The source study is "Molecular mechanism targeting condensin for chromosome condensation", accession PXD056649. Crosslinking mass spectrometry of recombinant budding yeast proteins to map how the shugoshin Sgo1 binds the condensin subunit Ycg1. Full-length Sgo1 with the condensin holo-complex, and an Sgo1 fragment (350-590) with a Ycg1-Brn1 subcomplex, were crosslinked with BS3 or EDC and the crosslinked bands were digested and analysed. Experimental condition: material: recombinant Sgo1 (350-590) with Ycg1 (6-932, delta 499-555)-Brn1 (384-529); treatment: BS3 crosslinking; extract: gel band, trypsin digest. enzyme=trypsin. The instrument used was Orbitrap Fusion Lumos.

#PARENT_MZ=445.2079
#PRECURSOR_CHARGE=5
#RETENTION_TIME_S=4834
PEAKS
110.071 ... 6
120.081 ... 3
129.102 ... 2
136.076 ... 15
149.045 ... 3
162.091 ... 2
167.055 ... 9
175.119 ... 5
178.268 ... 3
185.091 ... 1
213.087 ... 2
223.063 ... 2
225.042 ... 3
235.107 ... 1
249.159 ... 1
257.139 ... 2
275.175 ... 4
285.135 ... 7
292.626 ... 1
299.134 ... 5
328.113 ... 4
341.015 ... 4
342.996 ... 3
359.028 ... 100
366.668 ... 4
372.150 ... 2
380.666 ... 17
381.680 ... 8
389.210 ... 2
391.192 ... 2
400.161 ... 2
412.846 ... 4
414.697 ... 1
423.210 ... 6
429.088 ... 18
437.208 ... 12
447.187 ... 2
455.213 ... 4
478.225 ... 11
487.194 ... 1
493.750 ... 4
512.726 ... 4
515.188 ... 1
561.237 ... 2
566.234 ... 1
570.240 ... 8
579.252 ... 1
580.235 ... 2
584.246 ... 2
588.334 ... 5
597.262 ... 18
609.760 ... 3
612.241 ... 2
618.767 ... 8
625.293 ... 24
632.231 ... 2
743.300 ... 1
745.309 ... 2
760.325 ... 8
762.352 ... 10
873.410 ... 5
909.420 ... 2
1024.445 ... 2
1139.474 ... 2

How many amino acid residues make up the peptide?
The peptide has 18 residues.

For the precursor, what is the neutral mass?
2221.003 Da, obtained as 5 × (m/z − 1.00728).

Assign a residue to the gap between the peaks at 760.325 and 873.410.
A difference of 113.085 is observed; it matches leucine or isoleucine (L/I), residue mass 113.084.

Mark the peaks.
  175.12 y1+ +R
  391.19 y3+ +TD
  478.23 y4+ +S
  625.29 y5+ +F
  762.35 y6+ +H
  381.68 y6++
  909.42 y7+ +F
  455.21 y7++
  1024.45 y8+ +D
  512.73 y8++
  1139.47 y9+ +D
  570.24 y9++
  618.77 y10++ +P
  412.85 y10+++
  597.26 b5+
  299.13 b5++
  760.33 b6+ +Y
  380.67 b6++
  873.41 b7+ +L
  437.21 b7++
  493.75 b8++ +L
  561.24 y9-H2O++
  609.76 y10-H2O++
  579.25 b5-H2O+
  580.24 b5-NH3+
  743.30 b6-NH3+
  372.15 b6-NH3++
  185.09 internal PD-CO
  213.09 internal PD
  235.11 internal FS
  257.14 internal FH-CO
  285.14 internal FH
  328.11 internal PDD
  400.16 internal DFH
  515.19 internal DDFH
  612.24 internal PDDFH
  110.07 H immonium
  120.08 F immonium
  136.08 Y immonium

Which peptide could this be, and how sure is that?
1. KN[+0.9840]DTHYLLPDDFHFSTDR - 95%

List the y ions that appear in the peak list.
y1, y3, y4, y5, y6, y7, y8, y9 and y10.

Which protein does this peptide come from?
Condensin complex subunit 2 (BRN1, P38170), residues 491 to 508.

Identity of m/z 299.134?
For m/z 299.134, the assignment is b5++: the first 5 residues (KNDTH), charge 2+.

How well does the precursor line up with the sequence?
Calculated m/z 445.2088 implies an error of -2.0 ppm.